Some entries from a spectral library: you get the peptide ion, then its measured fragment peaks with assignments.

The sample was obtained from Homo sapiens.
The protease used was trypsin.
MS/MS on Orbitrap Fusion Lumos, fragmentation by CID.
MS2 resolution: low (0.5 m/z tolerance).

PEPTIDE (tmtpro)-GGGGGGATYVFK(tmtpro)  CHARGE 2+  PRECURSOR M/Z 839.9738
305.16 [8%] / 419.49 [11%] = b2 / 451.37 [59%] = y1 /
515.85 [12%] / 553.32 [12%] / 597.58 [8%] /
598.43 [100%] = y2 / 599.50 [19%] = y2+i / 630.04 [14%] /
686.66 [9%] / 692.63 [8%] / 697.44 [57%] = y3 /
698.54 [8%] = y3+i / 713.07 [10%] / 718.23 [11%] = b7 /
744.06 [26%] / 747.91 [11%] / 748.56 [20%] /
757.40 [38%] / 771.77 [9%] / 775.65 [10%] /
779.56 [56%] / 807.10 [9%] / 816.13 [9%] /
819.31 [42%] = b8 / 820.68 [19%] / 821.34 [15%] /
828.11 [9%] / 830.03 [10%] / 831.19 [42%] = precursor-H2O^2 /
832.05 [17%] / 860.51 [44%] = y4 / 861.59 [15%] = y4+i /
872.42 [32%] / 902.25 [18%] / 911.65 [11%] /
960.87 [35%] / 961.56 [50%] = y5 / 962.60 [9%] = y5+i /
982.56 [24%] = b9 / 1032.62 [11%] = y6 / 1034.52 [15%] /
1053.47 [12%] / 1081.57 [54%] = b10 / 1089.56 [12%] = y7 /
1143.50 [12%] / 1144.30 [8%] / 1146.63 [11%] = y8 /
1182.91 [8%] / 1203.77 [11%] = y9 / 1228.55 [37%] = b11 /
1260.82 [8%] = y10 / 1276.45 [8%] / 1317.75 [11%] = y11 /
1374.72 [11%] / 1446.76 [11%] / 1449.79 [18%] /
1517.84 [57%] / 1518.81 [48%] / 1519.78 [35%] /
1520.68 [30%] / 1521.83 [35%] / 1522.85 [28%] /
1524.86 [34%]
Match probability: 99%

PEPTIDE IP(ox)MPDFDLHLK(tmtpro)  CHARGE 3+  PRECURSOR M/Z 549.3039
199.16 [3%] = a2 / 209.19 [12%] = b2-H2O / 227.17 [7%] = b2 /
269.10 [1%] / 340.18 [9%] = b3-H2O / 351.29 [2%] /
358.20 [2%] = b3 / 407.89 [11%] = b7-H2O^2 or y4^2 / 430.37 [8%] /
451.33 [5%] = y1 / 452.33 [1%] = y1+i / 474.00 [4%] /
475.18 [3%] / 511.70 [2%] / 531.37 [2%] /
538.95 [6%] = y6^2 / 540.33 [2%] / 541.88 [3%] = b9^2 /
543.38 [2%] = precursor-H2O^3 / 564.39 [5%] = y2 / 596.52 [2%] /
598.44 [2%] = b10^2 / 636.08 [1%] / 645.06 [100%] = y8^2 /
701.51 [2%] = y3 / 710.61 [42%] = y9^2 / 725.31 [1%] /
754.04 [1%] / 767.06 [5%] = y10^2 / 832.32 [2%] = b7 /
838.40 [2%]
Match probability: 95%

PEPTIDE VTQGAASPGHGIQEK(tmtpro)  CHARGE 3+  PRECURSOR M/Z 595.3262
183.15 [3%] = b2-H2O / 304.21 [4%] / 311.15 [9%] = b3-H2O /
329.25 [5%] = b3 / 345.96 [7%] / 354.75 [7%] = y3^2 /
386.20 [7%] = b4 / 398.19 [3%] / 422.18 [3%] /
439.29 [9%] = b5-H2O / 440.20 [5%] / 451.37 [12%] = y1 /
457.20 [11%] = b5 / 485.24 [3%] / 494.30 [4%] /
503.15 [3%] / 510.38 [5%] / 511.30 [5%] = b6-NH3 /
521.25 [5%] / 522.70 [32%] / 523.42 [5%] /
525.18 [5%] / 528.70 [100%] = y13^3 / 529.74 [6%] /
539.06 [7%] / 550.92 [4%] / 560.23 [4%] /
562.47 [21%] = y14^3 or y2-H2O / 563.49 [4%] / 565.90 [3%] /
573.16 [4%] / 574.97 [7%] / 577.36 [11%] /
578.67 [8%] / 579.39 [4%] / 580.37 [17%] = y2 /
581.31 [4%] = y2+i / 583.61 [13%] / 584.60 [5%] /
585.44 [71%] = y8^2 / 586.45 [35%] / 587.33 [3%] /
589.46 [25%] = precursor-H2O^3 / 602.63 [3%] / 615.29 [7%] = b7 /
620.32 [3%] / 629.00 [76%] = y9^2 / 655.61 [8%] /
664.52 [76%] = y10^2 / 667.36 [10%] = b14^2 / 700.09 [26%] = y11^2 /
708.42 [9%] = y3 / 719.46 [4%] / 728.52 [100%] = y12^2 /
783.77 [9%] = y13-H2O^2 or y13-NH3^2 / 784.40 [7%] / 792.61 [23%] = y13^2 /
886.45 [5%] / 1029.46 [6%] / 1030.33 [3%] /
1031.49 [3%] / 1032.51 [7%] / 1033.49 [4%] /
1076.50 [6%] = b12
Match probability: 99%